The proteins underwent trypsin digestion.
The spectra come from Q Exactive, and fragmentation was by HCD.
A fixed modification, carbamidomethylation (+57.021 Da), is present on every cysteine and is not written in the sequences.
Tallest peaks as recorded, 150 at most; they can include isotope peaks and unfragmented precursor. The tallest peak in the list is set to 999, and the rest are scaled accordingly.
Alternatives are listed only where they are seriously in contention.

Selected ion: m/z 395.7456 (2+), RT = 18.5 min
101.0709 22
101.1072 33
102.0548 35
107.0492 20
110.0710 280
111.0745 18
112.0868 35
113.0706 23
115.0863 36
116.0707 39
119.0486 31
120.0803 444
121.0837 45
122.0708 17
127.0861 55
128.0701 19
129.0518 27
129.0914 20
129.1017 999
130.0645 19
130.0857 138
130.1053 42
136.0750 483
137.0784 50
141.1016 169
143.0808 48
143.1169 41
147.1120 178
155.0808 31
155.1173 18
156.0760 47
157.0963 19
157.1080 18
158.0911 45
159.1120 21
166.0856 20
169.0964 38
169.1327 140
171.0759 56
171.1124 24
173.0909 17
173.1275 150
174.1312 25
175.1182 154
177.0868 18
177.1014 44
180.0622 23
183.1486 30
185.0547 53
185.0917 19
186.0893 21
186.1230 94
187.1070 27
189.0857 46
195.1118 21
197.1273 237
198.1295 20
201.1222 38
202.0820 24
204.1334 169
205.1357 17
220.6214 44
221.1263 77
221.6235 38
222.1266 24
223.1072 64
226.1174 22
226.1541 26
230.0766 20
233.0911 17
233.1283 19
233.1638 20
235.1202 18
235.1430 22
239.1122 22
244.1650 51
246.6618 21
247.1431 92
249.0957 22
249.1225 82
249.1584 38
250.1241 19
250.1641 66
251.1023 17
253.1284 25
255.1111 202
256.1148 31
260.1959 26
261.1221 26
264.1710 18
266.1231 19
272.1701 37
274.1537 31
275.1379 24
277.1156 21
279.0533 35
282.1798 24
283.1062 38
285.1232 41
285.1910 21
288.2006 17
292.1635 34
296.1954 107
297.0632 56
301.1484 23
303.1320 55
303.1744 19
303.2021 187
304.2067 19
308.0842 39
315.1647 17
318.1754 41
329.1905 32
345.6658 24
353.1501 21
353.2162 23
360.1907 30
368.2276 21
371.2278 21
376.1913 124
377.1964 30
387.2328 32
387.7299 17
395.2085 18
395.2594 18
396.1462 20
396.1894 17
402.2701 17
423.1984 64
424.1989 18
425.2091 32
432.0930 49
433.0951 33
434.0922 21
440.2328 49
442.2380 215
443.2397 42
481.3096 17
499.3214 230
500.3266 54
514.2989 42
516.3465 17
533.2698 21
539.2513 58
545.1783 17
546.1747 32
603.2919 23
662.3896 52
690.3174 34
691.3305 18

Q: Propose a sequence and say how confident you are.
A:
  KYPVVGK - fairly high, 95%

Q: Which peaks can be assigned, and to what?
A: y1 at 147.1120 | y2 at 204.1334 | y3 at 303.2021 | y4 at 402.2701 | y5 at 499.3214 | y5++ at 250.1641 | y6 at 662.3896 | b2 at 292.1635 | y1-H2O at 129.1017 | y1-NH3 at 130.0857 | y2-H2O at 186.1230 | y2-NH3 at 187.1070 | y3-H2O at 285.1910 | b2-H2O at 274.1537 | b2-NH3 at 275.1379 | a1 at 101.1072 | a2 at 264.1710 | p-NH3++ at 387.2328 | int. PVV at 296.1954 | int. PVVG at 353.2162 | int. YPV at 360.1907 | imm(Y) at 136.0750 | y1-H2O M+1 at 130.1053 | imm(Y) M+1 at 137.0784 | y2 M+1 at 205.1357 | y3 M+1 at 304.2067 | y5 M+1 at 500.3266

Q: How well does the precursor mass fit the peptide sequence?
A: m/z calculated: 395.7447. Resulting error: +2.2 ppm.

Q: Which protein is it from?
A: Dap1 protein (DASC09_044380, A0AAV5QQC4, Saccharomycopsis crataegensis), residues 145 to 151.